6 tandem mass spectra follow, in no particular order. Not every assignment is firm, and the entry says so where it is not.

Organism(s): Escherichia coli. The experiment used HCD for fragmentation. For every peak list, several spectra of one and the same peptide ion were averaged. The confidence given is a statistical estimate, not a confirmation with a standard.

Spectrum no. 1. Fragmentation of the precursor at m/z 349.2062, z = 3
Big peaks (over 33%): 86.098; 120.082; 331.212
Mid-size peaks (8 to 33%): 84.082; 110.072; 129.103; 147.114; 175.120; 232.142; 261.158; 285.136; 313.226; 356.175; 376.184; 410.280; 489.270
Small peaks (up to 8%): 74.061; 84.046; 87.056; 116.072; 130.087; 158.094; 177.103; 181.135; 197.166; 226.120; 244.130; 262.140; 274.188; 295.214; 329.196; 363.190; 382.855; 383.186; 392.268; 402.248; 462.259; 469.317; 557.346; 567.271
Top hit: KALPFIDNK
Estimated probability: 0.99
Mods: none; Protein: Uncharacterized HTH-type transcriptional regulator YdjF (ydjF, P77721); Taxon: Escherichia coli
Ion assignments: 74.061 is y1++ | 84.082 is K-NH3 immonium | 86.098 is L/I immonium | 87.056 is N immonium | 120.082 is F immonium | 129.103 is y1-H2O+ | 130.087 is y1-NH3+ | 147.114 is y1+ | 244.130 is y2-NH3+ | 261.158 is y2+ | 295.214 is b3-H2O+ | 313.226 is b3+ | 376.184 is y3+ | 392.268 is b4-H2O+ | 410.280 is b4+ | 489.270 is y4+ | 557.346 is b5+

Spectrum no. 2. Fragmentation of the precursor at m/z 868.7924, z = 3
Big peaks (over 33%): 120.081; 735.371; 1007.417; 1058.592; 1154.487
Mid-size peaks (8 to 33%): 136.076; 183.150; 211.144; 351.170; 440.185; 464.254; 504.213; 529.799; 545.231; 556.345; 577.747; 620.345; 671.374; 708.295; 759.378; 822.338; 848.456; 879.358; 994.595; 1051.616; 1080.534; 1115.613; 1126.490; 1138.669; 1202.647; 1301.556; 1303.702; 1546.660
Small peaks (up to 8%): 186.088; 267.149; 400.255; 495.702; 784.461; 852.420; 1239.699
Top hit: IIRVSNELLQDSGVDIESYLANR
Estimated probability: 0.60
Ion assignments: 136.076 is Y immonium | 852.420 is y7+ | 1080.534 is y9+

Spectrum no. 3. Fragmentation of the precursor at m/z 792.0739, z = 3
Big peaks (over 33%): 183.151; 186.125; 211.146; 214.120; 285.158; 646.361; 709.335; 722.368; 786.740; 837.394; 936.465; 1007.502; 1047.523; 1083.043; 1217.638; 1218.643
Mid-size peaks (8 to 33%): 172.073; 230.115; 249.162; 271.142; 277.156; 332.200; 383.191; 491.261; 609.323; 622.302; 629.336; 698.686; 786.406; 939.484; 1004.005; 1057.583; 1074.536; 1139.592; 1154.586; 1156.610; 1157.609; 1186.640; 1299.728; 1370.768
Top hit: IYVGN[+0.9840]VPIGDGAPIAVQSMTNTR
Estimated probability: 0.90
Mods: deamidation on N5; Protein: 4-hydroxy-3-methylbut-2-en-1-yl diphosphate synthase (flavodoxin) (ispG, P62620); Taxon: Escherichia coli
Ion assignments: 249.162 is a2+ | 277.156 is b2+ | 383.191 is int. PIGD | 491.261 is y4+ | 609.323 is y11++ | 622.302 is y5+ | 629.336 is b6-H2O+ | 709.335 is y6+ | 786.406 is precursor-NH3+++ | 786.740 is precursor-NH3+++ isotope | 837.394 is y7+ | 936.465 is y8+ | 1007.502 is y9+ | 1139.592 is b12-H2O+ | 1217.638 is y11+ | 1218.643 is y11+ isotope

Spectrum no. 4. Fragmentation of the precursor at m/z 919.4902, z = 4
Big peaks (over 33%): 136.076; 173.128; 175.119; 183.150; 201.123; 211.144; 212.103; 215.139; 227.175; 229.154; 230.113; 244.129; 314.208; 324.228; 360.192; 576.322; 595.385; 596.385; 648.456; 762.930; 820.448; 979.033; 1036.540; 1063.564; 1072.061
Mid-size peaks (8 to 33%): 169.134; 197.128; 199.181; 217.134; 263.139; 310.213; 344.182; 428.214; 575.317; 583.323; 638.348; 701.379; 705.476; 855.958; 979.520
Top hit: IPIVSAVGHETDVTIADFVADLRAPTPSAAAEVVSR
Estimated probability: 0.90
Mods: none
Ion assignments: 175.119 is y1+ | 183.150 is a2+ | 211.144 is b2+ | 212.103 is int. SAA-H2O | 230.113 is int. SAA | 310.213 is int. PIV | 314.208 is int. VTI | 324.228 is b3+ | 701.379 is b14-H2O++ | 762.930 is y15++ | 820.448 is y16++ | 855.958 is y17++ | 979.033 is y19++ | 979.520 is y19++ isotope | 1036.540 is y20++ | 1072.061 is y21++

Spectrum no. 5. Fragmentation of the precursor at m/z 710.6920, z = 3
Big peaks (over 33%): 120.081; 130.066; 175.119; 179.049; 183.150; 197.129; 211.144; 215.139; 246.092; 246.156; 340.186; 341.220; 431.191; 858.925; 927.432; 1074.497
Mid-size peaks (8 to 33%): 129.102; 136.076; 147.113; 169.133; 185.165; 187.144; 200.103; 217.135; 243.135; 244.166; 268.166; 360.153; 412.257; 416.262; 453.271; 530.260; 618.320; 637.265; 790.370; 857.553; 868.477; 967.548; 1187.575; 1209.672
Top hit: ITAQPFDAVIFHGDSDQLR
Estimated probability: 0.99
Mods: none; Protein: Bifunctional protein PutA (putA, P09546); Taxon: Escherichia coli
Ion assignments: 120.081 is F immonium | 175.119 is y1+ | 187.144 is a2+ | 197.129 is b2-H2O+ | 215.139 is b2+ | 268.166 is b3-H2O+ | 360.153 is int. PFD | 416.262 is y3+ | 431.191 is int. PFDA | 530.260 is int. PFDAV | 618.320 is y5+ | 790.370 is y7+ | 858.925 is y15++ | 927.432 is y8+ | 1074.497 is y9+ | 1187.575 is y10+

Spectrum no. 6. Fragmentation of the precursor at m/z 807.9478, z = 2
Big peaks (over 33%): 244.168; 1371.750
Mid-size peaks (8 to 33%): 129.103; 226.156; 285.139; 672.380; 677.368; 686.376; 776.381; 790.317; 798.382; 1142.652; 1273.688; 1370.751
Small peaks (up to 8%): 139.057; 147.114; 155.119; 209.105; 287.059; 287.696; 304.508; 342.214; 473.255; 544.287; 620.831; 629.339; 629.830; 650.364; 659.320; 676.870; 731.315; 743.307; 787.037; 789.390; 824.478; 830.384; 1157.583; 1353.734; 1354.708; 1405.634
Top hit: KAAAMAN[+0.9840]KELQTIPK
Estimated probability: 0.99
Mods: deamidation on N7; Protein: Aspartate ammonia-lyase (aspA, P0AC38); Taxon: Escherichia coli
Ion assignments: 129.103 is y1-H2O+ | 147.114 is y1+ | 226.156 is y2-H2O+ | 244.168 is y2+ | 342.214 is b4+ | 473.255 is b5+ | 544.287 is b6+ | 620.831 is b12-H2O++ | 629.830 is b12++ | 659.320 is b7+ | 677.368 is b13-H2O++ | 686.376 is b13++ | 1142.652 is y10+ | 1157.583 is b11+ | 1273.688 is y11+ | 1353.734 is b13-H2O+ | 1354.708 is b13-NH3+ | 1371.750 is b13+